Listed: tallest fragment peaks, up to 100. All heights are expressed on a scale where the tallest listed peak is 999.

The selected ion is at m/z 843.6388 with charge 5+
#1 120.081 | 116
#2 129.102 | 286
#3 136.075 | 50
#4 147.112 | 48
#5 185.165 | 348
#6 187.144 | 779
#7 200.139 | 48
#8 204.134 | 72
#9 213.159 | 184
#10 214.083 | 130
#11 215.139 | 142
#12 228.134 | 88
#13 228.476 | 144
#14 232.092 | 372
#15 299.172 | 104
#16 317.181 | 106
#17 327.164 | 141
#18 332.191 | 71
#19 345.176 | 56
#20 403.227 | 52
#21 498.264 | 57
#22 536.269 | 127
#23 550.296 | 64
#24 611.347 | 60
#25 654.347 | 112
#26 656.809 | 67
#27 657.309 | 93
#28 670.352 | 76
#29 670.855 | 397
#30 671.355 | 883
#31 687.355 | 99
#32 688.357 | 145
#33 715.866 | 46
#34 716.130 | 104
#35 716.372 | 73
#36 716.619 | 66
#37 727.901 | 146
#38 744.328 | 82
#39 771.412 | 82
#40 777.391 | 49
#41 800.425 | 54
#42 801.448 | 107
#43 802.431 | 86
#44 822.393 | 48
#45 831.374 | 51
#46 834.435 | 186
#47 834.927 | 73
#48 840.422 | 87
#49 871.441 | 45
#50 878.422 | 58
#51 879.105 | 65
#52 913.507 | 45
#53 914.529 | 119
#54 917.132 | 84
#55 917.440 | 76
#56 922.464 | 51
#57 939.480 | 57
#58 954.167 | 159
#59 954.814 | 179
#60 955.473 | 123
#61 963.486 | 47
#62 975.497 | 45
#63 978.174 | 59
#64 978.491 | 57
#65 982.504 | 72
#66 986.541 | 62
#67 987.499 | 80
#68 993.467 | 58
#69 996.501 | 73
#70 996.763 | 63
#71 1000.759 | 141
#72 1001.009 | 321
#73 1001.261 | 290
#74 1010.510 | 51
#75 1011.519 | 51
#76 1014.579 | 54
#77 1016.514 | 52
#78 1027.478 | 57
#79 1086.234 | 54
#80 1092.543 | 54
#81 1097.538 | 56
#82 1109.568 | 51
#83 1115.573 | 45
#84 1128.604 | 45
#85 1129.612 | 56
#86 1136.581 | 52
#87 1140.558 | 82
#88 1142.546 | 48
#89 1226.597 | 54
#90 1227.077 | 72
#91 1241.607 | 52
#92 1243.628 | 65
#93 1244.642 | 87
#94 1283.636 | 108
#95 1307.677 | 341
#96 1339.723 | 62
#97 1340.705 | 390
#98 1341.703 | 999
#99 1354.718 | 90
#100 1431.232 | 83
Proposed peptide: TIGYEGIHSPSVLPSGGEESRSPSLQLKPLDSSVLQFSSK - good, 90%
Modifications: none | Backbone bonds with an ion: 10 of 39 | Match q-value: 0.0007 | Species: Homo sapiens | Precursor neutral mass: 4213.158 Da
Fragment annotation:
- a2, 187.144
- y12, 1307.677
- y1-H2O, 129.102
- y27³⁺, 954.167
- b2, 215.139
- Imm-F, 120.081
- y12²⁺, 654.347
- b13, 1354.718
- b7-H2O, 716.372
- y9, 982.504
- y10, 1097.538
- y31³⁺, 1086.234
- b12, 1241.607
- Imm-Y, 136.075
- y1, 147.112
- b11, 1142.546
- b8, 871.441

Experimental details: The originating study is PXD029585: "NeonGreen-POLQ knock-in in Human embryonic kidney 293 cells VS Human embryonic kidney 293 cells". Organism: Homo sapiens. The sample: strain: HEK-293T; material: nuclear extract; extract: mNeonGreen-Trap immunoprecipitation. The digest was prepared with trypsin. Recorded with HCD fragmentation (instrument: Orbitrap Exploris 480).